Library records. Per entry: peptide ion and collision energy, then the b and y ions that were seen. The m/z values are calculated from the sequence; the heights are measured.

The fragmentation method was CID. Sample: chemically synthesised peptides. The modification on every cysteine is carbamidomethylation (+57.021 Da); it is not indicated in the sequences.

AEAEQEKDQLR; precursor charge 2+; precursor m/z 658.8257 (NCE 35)
(201.087;7) [b2+]
(272.124;4) [b3+]
(288.203;3) [y2+]
(330.195;2) [y5++]
(394.717;1) [y6++]
(401.167;4) [b4+]
(416.262;35) [y3+]
(451.199;2) [b8++]
(458.746;5) [y7++]
(523.267;8) [y8++]
(529.225;3) [b5+]
(531.289;26) [y4+]
(558.786;100) [y9++]
(571.770;1) [b10++]
(623.307;7) [y10++]
(786.363;1) [b7+]
(788.426;25) [y6+]
(901.390;18) [b8+]
(916.485;17) [y7+]
(1029.448;3) [b9+]
(1045.527;7) [y8+]
(1116.564;8) [y9+]
(1142.532;4) [b10+]
(1245.607;1) [y10+]

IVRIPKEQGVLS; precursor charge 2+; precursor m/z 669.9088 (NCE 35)
(213.160;5) [b2+]
(219.134;2) [y2+]
(318.202;1) [y3+]
(354.250;1) [b6++]
(369.261;53) [b3+]
(375.224;1) [y4+]
(418.771;5) [b7++]
(429.240;1) [y8++]
(482.345;82) [b4+]
(503.282;5) [y5+]
(511.311;8) [b9++]
(560.846;38) [b10++]
(563.833;8) [y10++]
(579.398;11) [b5+]
(613.367;4) [y11++]
(617.388;100) [b11++]
(632.325;4) [y6+]
(707.493;33) [b6+]
(760.420;2) [y7+]
(836.535;25) [b7+]
(857.473;23) [y8+]
(964.594;15) [b8+]
(970.557;9) [y9+]
(1021.615;23) [b9+]
(1120.684;9) [b10+]
(1126.658;3) [y10+]
(1225.726;1) [y11+]
(1233.768;1) [b11+]

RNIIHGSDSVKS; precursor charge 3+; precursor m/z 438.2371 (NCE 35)
(136.079;1) [b2++]
(167.110;1) [y3++]
(210.626;1) [y4++]
(234.145;18) [y2+]
(249.163;1) [b4++]
(268.140;1) [y5++]
(271.151;1) [b2+]
(317.693;82) [b5++]
(333.213;3) [y3+]
(340.167;1) [y7++]
(346.204;26) [b6++]
(384.235;19) [b3+]
(389.720;16) [b7++]
(408.696;21) [y8++]
(420.245;31) [y4+]
(447.233;100) [b8++]
(465.238;3) [y9++]
(490.749;99) [b9++]
(497.319;89) [b4+]
(535.272;5) [y5+]
(540.283;93) [b10++]
(578.801;1) [y11++]
(604.331;36) [b11++]
(622.304;8) [y6+]
(634.378;14) [b5+]
(679.326;50) [y7+]
(691.400;1) [b6+]
(778.432;1) [b7+]
(816.385;6) [y8+]
(893.459;2) [b8+]
(929.469;1) [y9+]
(980.491;4) [b9+]
(1079.559;3) [b10+]

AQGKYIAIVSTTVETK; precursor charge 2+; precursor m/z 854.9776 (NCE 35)
(248.160;3) [y2+]
(257.124;1) [b3+]
(377.203;5) [y3+]
(385.219;5) [b4+]
(472.782;1) [b9++]
(476.271;7) [y4+]
(489.279;1) [y9++]
(516.298;2) [b10++]
(524.798;1) [y10++]
(548.283;29) [b5+]
(577.319;12) [y5+]
(581.340;5) [y11++]
(617.346;3) [b12++]
(661.367;40) [b6+]
(678.367;15) [y6+]
(731.401;5) [b14++]
(732.404;31) [b7+]
(755.430;36) [y14++]
(765.399;67) [y7+]
(781.925;13) [b15++]
(819.459;20) [y15++]
(845.488;63) [b8+]
(864.467;46) [y8+]
(944.556;36) [b9+]
(977.551;55) [y9+]
(1031.588;10) [b10+]
(1048.589;100) [y10+]
(1132.636;5) [b11+]
(1161.672;71) [y11+]
(1233.684;3) [b12+]
(1324.736;76) [y12+]
(1332.752;9) [b13+]
(1452.831;3) [y13+]
(1461.795;12) [b14+]
(1509.852;8) [y14+]
(1562.842;5) [b15+]

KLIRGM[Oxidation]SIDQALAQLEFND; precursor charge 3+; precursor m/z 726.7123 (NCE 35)
(242.186;11) [b2+]
(248.088;3) [y2+]
(256.189;1) [b4++]
(355.270;49) [b3+]
(358.218;1) [b6++]
(395.156;9) [y3+]
(458.276;4) [b8++]
(511.371;67) [b4+]
(524.199;47) [y4+]
(568.393;2) [b5+]
(579.819;6) [b10++]
(615.337;11) [b11++]
(637.283;9) [y5+]
(671.879;35) [b12++]
(707.398;34) [b13++]
(715.428;6) [b6+]
(765.341;5) [y6+]
(771.427;32) [b14++]
(802.460;2) [b7+]
(827.969;32) [b15++]
(836.378;9) [y7+]
(892.490;100) [b16++]
(912.433;8) [y16++]
(915.544;4) [b8+]
(949.463;4) [y8+]
(966.025;55) [b17++]
(968.975;4) [y17++]
(1020.500;1) [y9+]
(1023.046;5) [b18++]
(1025.517;8) [y18++]
(1030.571;2) [b9+]
(1148.558;1) [y10+]
(1158.630;1) [b10+]
(1229.667;1) [b11+]
(1263.585;1) [y11+]
(1413.788;1) [b13+]
(1463.701;1) [y13+]